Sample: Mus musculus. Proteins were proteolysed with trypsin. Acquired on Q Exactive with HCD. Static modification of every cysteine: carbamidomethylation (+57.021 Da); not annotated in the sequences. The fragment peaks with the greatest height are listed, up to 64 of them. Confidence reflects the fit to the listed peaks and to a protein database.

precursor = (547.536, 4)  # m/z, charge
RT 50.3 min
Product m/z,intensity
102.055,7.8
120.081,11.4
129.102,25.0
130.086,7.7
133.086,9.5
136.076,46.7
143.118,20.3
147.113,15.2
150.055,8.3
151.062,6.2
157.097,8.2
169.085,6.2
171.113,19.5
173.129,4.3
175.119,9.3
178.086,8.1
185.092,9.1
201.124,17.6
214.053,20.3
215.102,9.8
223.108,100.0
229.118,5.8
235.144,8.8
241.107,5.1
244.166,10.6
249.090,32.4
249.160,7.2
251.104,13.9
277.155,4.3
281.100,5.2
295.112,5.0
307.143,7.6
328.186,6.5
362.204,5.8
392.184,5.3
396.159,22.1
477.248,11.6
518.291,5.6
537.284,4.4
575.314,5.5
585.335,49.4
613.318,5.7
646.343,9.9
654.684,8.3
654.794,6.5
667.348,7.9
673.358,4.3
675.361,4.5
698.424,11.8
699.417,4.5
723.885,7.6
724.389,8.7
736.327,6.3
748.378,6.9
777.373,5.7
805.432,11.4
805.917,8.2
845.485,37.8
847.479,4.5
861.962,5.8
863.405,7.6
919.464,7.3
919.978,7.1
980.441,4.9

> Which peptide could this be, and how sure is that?
SYVDLYLKDKVDETGNSLK
Posterior probability: 0.99

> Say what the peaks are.
147.11 = y1, 518.29 = y5, 748.38 = y7, 863.41 = y8, 667.35 = y12^2+, 723.89 = y13^2+, 805.43 = y14^2+, 537.28 = y14^3+, 861.96 = y15^2+, 919.46 = y16^2+, 646.34 = y17^3+, 251.10 = b2, 613.32 = b10^2+, 129.10 = y1-H2O, 130.09 = y1-NH3, 223.11 = a2, 328.19 = internal VDL, 102.06 = imm. E, 136.08 = imm. Y, 724.39 = y13^2+ isotope

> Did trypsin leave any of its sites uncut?
It contains 2, located after K8 and K10.

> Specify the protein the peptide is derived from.
DNA topoisomerase 2-alpha (Top2a, Q01320), residues 268 to 286.

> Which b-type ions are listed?
b2 and b10.

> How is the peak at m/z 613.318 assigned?
The peak at m/z 613.318 comes from b10^2+, that is, the first 10 residues (SYVDLYLKDK), charge 2+.